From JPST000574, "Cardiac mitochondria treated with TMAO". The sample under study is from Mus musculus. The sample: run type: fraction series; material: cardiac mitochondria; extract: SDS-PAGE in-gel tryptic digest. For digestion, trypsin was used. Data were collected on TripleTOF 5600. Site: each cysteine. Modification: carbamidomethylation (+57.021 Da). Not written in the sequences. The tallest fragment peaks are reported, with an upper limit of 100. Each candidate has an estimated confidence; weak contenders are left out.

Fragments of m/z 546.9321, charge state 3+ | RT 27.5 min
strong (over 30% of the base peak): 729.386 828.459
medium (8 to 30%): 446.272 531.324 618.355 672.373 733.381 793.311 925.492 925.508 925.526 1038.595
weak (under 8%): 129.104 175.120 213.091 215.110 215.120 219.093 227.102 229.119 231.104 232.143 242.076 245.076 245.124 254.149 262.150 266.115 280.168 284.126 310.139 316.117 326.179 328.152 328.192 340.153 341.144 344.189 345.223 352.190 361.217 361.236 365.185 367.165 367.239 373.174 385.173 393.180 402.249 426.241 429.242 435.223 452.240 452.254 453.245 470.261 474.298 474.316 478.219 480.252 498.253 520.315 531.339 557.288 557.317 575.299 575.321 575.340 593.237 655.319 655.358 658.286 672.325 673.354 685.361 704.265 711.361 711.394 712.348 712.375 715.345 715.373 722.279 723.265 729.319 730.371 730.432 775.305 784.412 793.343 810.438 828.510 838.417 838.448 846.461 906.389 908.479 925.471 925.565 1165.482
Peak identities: 175.120 [y1 +R] | 262.150 [y2 +S] | 361.217 [y3 +V] | 474.298 [y4 +L] | 531.324 [y5 +G] | 618.355 [y6 +S] | 733.381 [y7 +D] | 846.461 [y8 +L] | 478.219 [b4] | 593.237 [b5 +D] | 722.279 [b6 +E] | 793.311 [b7 +A] | 906.389 [b8 +L] | 1165.482 [b11 +DSG] | 245.124 [y2-17] | 344.189 [y3-17] | 715.373 [y7-18] | 828.459 [y8-18] | 658.286 [b6-64] | 704.265 [b6-18] | 729.319 [b7-64] | 775.305 [b7-18] | 232.143 [a2]
Possible identities:
#1 KMM[Oxidation]ADEALDSGLVSR	0.55
#2 KM[Oxidation]MADEALDSGLVSR	0.45
Positional isomers that this scan does not fully resolve.
From protein: Delta(3,5)-Delta(2,4)-dienoyl-CoA isomerase, mitochondrial (Ech1, O35459)
Location: 230-244